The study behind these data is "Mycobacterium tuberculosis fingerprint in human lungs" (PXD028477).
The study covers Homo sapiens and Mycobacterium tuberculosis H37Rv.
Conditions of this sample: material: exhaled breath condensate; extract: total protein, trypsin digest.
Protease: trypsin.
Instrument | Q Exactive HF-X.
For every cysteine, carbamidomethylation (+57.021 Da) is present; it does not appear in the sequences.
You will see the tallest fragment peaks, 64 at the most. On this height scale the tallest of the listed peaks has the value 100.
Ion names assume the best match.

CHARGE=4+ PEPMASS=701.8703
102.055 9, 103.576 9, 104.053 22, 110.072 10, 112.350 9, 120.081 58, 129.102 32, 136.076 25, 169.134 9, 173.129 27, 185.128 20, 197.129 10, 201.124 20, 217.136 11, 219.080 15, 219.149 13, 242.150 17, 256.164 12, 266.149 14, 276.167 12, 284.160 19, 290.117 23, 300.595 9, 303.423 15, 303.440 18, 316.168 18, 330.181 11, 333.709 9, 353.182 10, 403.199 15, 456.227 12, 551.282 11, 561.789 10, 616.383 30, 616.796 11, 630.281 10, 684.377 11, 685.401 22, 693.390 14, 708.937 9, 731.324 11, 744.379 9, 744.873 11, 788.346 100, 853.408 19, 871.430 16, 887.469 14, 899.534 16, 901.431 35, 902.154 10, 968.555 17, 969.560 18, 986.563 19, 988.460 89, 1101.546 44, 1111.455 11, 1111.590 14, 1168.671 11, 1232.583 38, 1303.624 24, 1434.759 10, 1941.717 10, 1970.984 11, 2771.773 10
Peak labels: 276.167 y2 +TR, 630.281 y5 +CGH, 731.324 y6 +T, 788.346 y7 +G, 901.431 y8 +L, 988.460 y9 +S, 1101.546 y10 +L, 551.282 y10^2, 1232.583 y11 +M, 616.796 y11^2, 1303.624 y12 +A, 744.379 y14^2 +AL, 853.408 y16^2 +SM, 616.383 b5, 899.534 b8 +SPV, 986.563 b9 +S, 685.401 b6-18, 968.555 b9-18, 1168.671 b11-18, 169.134 int(PV-28), 173.129 int(IS-28), 185.128 int(AL), 197.129 int(PV), 201.124 int(IS), 219.080 int(SM), 256.164 int(ALA), 266.149 int(SPV-18), 284.160 int(SPV), 290.117 int(SMA), 316.168 int(MAL), 403.199 int(ISMA), 104.053 imm. M, 110.072 imm. H, 120.081 imm. F, 969.560 b9-18 iso1
Shortlist:
  KNIFISPVSISMALAMLSLGTCGHTR [almost certain, 99%]
Modified residues: only the fixed ones
Mass error: -0.9 ppm
Intensity explained: 69%
Backbone bonds with an ion: 14 of 25
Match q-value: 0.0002
From protein: Corticosteroid-binding globulin (SERPINA6, P08185)
Residues whose order the peaks leave open: K1-I5, S6-V8, S11-M12, A13-L14, C22-H24, T25-R26